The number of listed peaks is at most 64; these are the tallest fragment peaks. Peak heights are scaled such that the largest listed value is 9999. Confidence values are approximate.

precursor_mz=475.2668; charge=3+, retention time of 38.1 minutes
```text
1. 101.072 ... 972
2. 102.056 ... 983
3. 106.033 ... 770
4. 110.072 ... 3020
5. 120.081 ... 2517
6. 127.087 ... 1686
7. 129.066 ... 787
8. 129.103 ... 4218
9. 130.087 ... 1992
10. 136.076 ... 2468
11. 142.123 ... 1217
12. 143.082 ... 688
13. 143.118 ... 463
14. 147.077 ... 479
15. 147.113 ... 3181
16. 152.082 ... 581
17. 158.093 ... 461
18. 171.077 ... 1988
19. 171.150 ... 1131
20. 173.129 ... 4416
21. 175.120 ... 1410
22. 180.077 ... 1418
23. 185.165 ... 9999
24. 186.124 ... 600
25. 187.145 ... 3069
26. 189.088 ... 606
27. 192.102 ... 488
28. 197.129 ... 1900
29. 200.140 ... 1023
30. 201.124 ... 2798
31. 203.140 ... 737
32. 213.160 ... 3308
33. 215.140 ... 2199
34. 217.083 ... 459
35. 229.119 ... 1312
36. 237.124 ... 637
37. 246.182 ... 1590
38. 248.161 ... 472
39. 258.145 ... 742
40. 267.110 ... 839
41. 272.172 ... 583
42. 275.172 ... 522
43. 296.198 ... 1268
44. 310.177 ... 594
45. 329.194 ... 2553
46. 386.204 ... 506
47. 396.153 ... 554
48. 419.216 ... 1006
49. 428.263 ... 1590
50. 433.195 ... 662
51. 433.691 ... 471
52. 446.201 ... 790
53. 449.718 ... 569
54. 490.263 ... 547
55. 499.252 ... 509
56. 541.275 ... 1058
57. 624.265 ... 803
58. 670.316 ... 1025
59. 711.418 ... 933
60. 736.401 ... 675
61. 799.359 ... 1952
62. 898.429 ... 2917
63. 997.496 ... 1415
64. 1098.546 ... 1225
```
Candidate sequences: {"IVITVVEEHEQK": "99%"}
Mods: none | Chemical formula: C63H106N16O21 | Theoretical neutral mass: 1422.7718 Da | Explained intensity: 43% | Bonds covered: 9 of 11 | Observed mass: 1422.779 Da | Order not fixed by the main ion series: I1-V2, H9-E10
Labelled peaks: 185.165 is a2 | 129.103 is y1-H2O | 213.160 is b2 | 147.113 is y1 | 110.072 is imm H | 898.429 is y7 | 130.087 is y1-NH3 | 799.359 is y6 | 997.496 is y8 | 1098.546 is y9 | 541.275 is y4 | 670.316 is y5 | 102.056 is imm E | 101.072 is imm Q | 258.145 is y2-NH3 | 449.718 is y7(2+) | 396.153 is EEH internal | 275.172 is y2 | 499.252 is y8(2+) | 386.204 is y3-H2O

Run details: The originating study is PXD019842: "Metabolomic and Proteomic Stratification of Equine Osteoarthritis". The sample derives from Equus caballus. Sample details: material: synovial fluid; extract: ProteoMiner depleted. Enzyme: trypsin. Data acquired on Q Exactive.